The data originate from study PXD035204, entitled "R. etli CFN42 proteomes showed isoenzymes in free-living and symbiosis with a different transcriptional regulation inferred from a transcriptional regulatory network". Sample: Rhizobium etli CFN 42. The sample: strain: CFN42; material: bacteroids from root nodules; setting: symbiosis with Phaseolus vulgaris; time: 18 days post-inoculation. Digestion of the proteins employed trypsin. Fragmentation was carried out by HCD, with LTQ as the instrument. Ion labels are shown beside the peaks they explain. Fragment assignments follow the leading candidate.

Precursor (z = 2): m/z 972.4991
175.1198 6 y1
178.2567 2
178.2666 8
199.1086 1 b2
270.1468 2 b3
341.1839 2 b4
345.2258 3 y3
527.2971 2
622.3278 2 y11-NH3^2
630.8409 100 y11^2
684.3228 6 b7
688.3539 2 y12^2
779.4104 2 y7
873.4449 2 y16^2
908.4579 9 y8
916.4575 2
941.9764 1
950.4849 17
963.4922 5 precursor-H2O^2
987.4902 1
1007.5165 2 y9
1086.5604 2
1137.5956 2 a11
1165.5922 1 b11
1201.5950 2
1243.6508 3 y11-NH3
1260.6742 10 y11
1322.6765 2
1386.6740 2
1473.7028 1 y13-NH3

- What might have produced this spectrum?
  TPAALDDPRVETFGEAVR
How sure: near certain